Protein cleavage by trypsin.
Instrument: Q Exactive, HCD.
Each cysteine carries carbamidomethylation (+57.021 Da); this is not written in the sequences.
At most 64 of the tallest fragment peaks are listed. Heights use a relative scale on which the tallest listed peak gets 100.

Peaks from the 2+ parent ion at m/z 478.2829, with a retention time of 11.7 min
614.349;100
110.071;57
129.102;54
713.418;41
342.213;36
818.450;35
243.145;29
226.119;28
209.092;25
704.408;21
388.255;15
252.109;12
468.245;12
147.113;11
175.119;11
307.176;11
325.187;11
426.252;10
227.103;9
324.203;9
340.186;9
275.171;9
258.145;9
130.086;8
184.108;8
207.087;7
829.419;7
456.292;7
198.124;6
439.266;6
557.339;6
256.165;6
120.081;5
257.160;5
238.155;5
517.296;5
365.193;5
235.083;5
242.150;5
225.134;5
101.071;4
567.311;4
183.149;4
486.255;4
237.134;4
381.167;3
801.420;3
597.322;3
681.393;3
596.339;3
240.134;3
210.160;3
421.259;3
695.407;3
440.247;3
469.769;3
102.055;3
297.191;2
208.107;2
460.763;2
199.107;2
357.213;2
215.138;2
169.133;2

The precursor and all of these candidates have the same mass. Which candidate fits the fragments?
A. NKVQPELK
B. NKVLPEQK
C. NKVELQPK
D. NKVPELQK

Choose D, NKVPELQK.

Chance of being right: 0.99
Fragment matches: immonium Q 101.071; immonium E 102.055; y1-H2O 129.102; y1-NH3 130.086; y1 147.113; internal-PE-CO 199.107; internal-PE-H2O 209.092; b2-H2O 225.134; b2-NH3 226.119; internal-PE 227.103; internal-LQ 242.150; b2 243.145; y2-H2O 257.160; y2-NH3 258.145; y2 275.171; b3-H2O 324.203; b3-NH3 325.187; internal-PEL 340.186; b3 342.213; y6 2+ 357.213; y3 388.255; y7 2+ 421.259; b4 439.266; internal-PELQ 468.245; prec-NH3 2+ 469.769; y4 517.296; y5-H2O 596.339; y5-NH3 597.322; y5 614.349; b6 681.393; y6-H2O 695.407; y6 713.418